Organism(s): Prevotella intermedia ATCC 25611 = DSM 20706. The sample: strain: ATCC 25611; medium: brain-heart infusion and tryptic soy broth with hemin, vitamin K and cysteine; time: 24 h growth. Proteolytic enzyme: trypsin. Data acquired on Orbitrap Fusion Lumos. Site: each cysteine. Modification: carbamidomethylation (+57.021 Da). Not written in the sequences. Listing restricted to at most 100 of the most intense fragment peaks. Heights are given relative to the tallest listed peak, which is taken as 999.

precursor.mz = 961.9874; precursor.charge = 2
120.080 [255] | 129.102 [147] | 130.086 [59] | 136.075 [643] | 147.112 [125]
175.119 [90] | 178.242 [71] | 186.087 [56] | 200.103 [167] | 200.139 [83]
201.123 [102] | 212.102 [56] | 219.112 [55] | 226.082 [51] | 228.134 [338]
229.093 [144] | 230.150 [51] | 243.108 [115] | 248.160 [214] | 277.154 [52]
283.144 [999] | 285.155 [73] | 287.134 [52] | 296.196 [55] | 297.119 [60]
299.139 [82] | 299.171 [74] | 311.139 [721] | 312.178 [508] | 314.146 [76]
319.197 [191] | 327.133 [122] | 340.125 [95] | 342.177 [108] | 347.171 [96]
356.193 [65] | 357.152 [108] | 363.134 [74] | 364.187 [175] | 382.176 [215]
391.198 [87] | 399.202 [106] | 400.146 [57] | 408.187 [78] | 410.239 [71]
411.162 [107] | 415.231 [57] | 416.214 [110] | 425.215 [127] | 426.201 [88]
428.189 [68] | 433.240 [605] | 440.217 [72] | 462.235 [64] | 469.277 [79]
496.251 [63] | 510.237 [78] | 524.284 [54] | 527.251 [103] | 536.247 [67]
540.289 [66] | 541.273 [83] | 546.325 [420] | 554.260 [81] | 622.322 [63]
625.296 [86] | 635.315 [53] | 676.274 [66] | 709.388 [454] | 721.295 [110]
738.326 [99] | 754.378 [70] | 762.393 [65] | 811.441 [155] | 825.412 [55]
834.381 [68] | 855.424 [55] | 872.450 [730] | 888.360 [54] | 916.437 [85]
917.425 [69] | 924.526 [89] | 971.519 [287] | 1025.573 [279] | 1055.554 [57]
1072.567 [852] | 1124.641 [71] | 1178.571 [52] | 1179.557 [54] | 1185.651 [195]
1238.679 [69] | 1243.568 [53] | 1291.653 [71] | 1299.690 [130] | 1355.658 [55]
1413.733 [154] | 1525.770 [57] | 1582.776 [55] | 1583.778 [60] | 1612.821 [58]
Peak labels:
147.112,y(1)
248.160,y(2)
319.197,y(3)
433.240,y(4)
546.325,y(5)
709.388,y(6)
872.450,y(7)
971.519,y(8)
1072.567,y(9)
1185.651,y(10)
1299.690,y(11)
1413.733,y(12)
1612.821,y(14)
311.139,b(2)
382.176,b(3)
510.237,b(4)
738.326,b(6)
129.102,y(1)-H2O
130.086,y(1)-NH3
230.150,y(2)-H2O
415.231,y(4)-H2O
416.214,y(4)-NH3
855.424,y(7)-NH3
762.393,y(13)-H2O++
721.295,b(6)-NH3
834.381,b(7)-NH3
283.144,a(2)
186.087,NA internal
200.103,AQ internal
201.123,TV internal
219.112,FA internal
229.093,NN internal
243.108,QN internal
277.154,YI internal
287.134,NAT internal
299.139,YY-CO internal
299.171,INA internal
314.146,AQN internal
327.133,YY internal
342.177,NNI internal
347.171,FAQ internal
357.152,QNN internal
364.187,TVY internal
391.198,YIN internal
426.201,VYY internal
428.189,AQNN internal
440.217,YYI internal
462.235,YINA internal
527.251,TVYY internal
554.260,YYIN internal
120.080,imm(F)
136.075,imm(Y)
Assignment: YFAQNNITVYYINATK
Estimated probability: 99%
Modified residues: none
Monoisotopic mass: 1921.9574 Da
Precursor mass error: +1.5 ppm
Backbone bonds with an ion: 14 of 15
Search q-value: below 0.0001
Neutral mass: 1921.960 Da
Order not fixed by the main ion series: Y1-F2
Likely interfering peptide: INIDNDNVTLSAIIDHR/2 at m/z 961.99, with y(1) 175.119, b(2) 228.134, y(2) 312.178, y(4) 540.289, y(7) 811.441, y(8) 924.526, y(9) 1025.573, y(10) 1124.641, y(11) 1238.679, y(14) 1582.776